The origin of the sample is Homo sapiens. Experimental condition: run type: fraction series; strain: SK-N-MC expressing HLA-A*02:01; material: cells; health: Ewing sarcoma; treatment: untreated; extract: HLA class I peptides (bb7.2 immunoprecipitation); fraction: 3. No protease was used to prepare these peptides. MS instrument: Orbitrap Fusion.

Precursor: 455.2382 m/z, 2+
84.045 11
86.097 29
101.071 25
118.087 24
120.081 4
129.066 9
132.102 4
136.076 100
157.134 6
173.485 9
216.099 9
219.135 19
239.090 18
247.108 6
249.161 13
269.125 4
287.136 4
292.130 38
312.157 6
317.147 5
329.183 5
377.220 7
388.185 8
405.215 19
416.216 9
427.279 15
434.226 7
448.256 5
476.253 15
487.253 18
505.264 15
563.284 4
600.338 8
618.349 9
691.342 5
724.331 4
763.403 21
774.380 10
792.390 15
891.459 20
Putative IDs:
1. GAYIASQTV (99%)
Theoretical neutral mass: 908.4603 Da | Error: +1.6 ppm | Bonds covered: 7 of 8 | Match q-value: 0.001 | Source protein: Proteasome subunit beta type-5 (PSMB5, P28074) | Observed mass: 908.462 Da | Order taken from the database: G1-A2
Assigned peaks: imm. Q-NH3 (84.045), imm. L/I (86.097), a2+ (101.071), y1+ (118.087), b2+ (129.066), imm. Y (136.076), internal SQ (216.099), y2+ (219.135), internal ASQ-H2O (269.125), internal ASQ (287.136), b3+ (292.130), internal SQT (317.147), y3-H2O+ (329.183), a4+ (377.220), internal ASQT (388.185), b4+ (405.215), y4-H2O+ (416.216), y4+ (434.226), a5+ (448.256), b5+ (476.253), y5-H2O+ (487.253), y5+ (505.264), b6+ (563.284), y6-H2O+ (600.338), y6+ (618.349), b7+ (691.342), y7-H2O+ (763.403), b8-H2O+ (774.380), b8+ (792.390)